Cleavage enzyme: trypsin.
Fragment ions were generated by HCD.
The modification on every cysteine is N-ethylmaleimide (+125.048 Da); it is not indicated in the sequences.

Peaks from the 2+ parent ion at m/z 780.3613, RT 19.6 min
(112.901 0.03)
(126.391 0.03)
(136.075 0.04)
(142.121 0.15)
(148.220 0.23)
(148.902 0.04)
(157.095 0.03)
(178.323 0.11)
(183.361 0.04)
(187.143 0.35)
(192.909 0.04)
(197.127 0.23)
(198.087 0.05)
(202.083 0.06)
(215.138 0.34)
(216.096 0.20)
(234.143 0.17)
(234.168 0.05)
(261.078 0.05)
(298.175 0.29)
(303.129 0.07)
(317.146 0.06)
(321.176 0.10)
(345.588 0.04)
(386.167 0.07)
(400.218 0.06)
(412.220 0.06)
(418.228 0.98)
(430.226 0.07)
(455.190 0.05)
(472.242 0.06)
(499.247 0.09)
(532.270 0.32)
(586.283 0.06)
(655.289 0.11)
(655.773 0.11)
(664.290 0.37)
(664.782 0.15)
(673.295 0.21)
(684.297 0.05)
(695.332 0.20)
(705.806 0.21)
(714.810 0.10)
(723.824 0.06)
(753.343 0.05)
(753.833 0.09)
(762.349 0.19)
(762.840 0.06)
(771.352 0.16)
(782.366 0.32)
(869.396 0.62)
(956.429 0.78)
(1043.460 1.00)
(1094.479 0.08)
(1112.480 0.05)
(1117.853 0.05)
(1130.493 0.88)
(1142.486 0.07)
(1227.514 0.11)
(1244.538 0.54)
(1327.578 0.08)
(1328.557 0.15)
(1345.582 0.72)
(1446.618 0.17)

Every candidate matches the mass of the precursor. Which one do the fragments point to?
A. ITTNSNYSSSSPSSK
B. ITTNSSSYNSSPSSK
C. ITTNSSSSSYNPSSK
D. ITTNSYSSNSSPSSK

C, that is, ITTNSSSSSYNPSSK. How many b and y ions does each candidate match? 13 for A, 15 for B, 18 for C and 13 for D.

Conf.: 0.99
Peaks accounted for:
- immonium Y, 136.075
- a2+, 187.143
- b2-H2O+, 197.127
- int. TN-H2O, 198.087
- int. NS, 202.083
- b2+, 215.138
- int. TN, 216.096
- y2+, 234.143
- b3-H2O+, 298.175
- int. TNS, 303.129
- int. TTN, 317.146
- y3+, 321.176
- int. NPSS, 386.167
- y4-H2O+, 400.218
- b4-H2O+, 412.220
- y4+, 418.228
- b4+, 430.226
- b5-H2O+, 499.247
- y5+, 532.270
- b6-H2O+, 586.283
- y13-H2O++, 664.290
- y13-NH3++, 664.782
- y13++, 673.295
- y6+, 695.332
- y14-H2O++, 714.810
- y14++, 723.824
- p-H2O++, 771.352
- y7+, 782.366
- y8+, 869.396
- y9+, 956.429
- y10+, 1043.460
- y11-H2O+, 1112.480
- y11+, 1130.493
- b11+, 1142.486
- y12-NH3+, 1227.514
- y12+, 1244.538
- y13-H2O+, 1327.578
- y13-NH3+, 1328.557
- y13+, 1345.582
- y14+, 1446.618